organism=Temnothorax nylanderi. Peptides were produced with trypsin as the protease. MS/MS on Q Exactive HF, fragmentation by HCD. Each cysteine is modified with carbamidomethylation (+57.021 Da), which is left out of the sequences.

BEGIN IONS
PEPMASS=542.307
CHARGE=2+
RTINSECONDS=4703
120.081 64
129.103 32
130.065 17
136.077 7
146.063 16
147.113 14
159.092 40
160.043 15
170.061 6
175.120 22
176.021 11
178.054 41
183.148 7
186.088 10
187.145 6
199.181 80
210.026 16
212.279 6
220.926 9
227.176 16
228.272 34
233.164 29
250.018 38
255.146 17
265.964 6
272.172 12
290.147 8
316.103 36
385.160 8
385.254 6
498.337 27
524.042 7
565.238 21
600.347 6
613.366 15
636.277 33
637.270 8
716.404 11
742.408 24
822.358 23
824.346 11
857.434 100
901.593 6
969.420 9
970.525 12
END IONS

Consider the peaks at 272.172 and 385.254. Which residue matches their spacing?
The spacing comes out at 113.082. That corresponds to leucine or isoleucine (L/I), residue mass 113.084.

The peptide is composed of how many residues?
Its length is 9 residues.

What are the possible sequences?
* LIDEDILPR | 99%

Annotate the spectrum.
y1	175.12
y2	272.17
y3	385.25
y4	498.34
y5	613.37
y6	742.41
y7	857.43
y8	970.53
b2	227.18
y2-NH3	255.15
a2	199.18

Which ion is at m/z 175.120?
For m/z 175.120, the assignment is y1: the last residue (R), charge 1+.

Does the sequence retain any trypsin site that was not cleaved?
None were missed.

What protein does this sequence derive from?
Fatty-acid amide hydrolase 2 (DBV15_02062, A0A4S2KLE8, Temnothorax longispinosus), residues 458 to 466.